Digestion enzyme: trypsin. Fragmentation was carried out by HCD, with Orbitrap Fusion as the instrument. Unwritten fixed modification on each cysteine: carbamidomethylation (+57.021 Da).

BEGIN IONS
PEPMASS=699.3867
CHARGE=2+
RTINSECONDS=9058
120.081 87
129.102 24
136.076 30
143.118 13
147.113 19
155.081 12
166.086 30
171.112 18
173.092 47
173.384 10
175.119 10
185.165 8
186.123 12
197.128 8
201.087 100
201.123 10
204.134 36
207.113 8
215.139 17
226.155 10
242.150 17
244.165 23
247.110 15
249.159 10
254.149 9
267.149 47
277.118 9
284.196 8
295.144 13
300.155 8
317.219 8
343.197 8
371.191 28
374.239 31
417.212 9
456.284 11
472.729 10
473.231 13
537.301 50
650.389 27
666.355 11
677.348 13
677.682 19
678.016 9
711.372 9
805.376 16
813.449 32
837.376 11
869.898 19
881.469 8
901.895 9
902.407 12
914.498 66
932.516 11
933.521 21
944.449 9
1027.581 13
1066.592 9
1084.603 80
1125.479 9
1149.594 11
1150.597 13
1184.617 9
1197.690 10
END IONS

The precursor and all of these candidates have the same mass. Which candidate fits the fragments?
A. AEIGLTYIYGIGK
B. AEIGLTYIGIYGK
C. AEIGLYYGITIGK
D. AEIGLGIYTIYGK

A fits best. Matched ions (b and y): 13 for A, 11 for B, 9 for C and 8 for D.

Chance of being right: 99%
Peak identities:
  201.087 b2+
  1084.603 y10+
  914.498 y8+
  537.301 y5+
  173.092 a2+
  204.134 y2+
  813.449 y7+
  374.239 y4+
  136.076 immonium Y
  371.191 b4+
  650.389 y6+
  129.102 y1-H2O+
  147.113 y1+
  171.112 internal IG
  215.139 internal LT
  1027.581 y9+
  143.118 internal IG-CO
  186.123 y2-H2O+
  1197.690 y11+
  1066.592 y10-H2O+
  343.197 a4+
  317.219 y3+
  284.196 internal IGL
  300.155 internal EIG
  197.128 internal LT-H2O